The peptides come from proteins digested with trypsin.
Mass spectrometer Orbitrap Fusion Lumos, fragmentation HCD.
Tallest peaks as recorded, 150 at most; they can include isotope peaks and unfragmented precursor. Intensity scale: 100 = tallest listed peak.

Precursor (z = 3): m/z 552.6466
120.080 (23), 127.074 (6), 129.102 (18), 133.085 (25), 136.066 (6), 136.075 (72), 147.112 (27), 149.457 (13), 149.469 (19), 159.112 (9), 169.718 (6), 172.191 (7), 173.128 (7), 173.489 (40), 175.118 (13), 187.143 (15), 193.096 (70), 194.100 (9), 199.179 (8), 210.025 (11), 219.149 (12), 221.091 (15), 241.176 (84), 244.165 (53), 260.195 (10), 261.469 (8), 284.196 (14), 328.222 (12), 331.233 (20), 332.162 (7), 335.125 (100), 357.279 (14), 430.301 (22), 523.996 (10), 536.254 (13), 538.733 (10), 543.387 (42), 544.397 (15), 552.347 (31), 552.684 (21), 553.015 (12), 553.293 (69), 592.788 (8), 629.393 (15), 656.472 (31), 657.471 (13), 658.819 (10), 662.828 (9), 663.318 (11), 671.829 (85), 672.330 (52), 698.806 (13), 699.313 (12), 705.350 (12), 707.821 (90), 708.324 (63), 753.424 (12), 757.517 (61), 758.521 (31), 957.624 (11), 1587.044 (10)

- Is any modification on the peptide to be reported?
  No, nothing to report.

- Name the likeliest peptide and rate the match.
  GYYSVETVTLLVALK
Confidence: 99%

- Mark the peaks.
  129.10 y1-H2O | 136.08 immonium Y | 147.11 y1 | 193.10 a2 | 194.10 a2+i | 221.09 b2 | 260.20 y2 | 284.20 internal-LVA | 328.22 internal-TLL | 331.23 y3 | 430.30 y4 | 543.39 y5 | 656.47 y6 | 657.47 y6+i | 757.52 y7 | 758.52 y7+i | 957.62 y9

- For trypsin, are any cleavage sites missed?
  The peptide contains none.

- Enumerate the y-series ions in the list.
  y1, y2, y3, y4, y5, y6, y7 and y9.

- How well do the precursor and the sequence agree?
  The computed m/z is 552.6467; the error is therefore -0.1 ppm.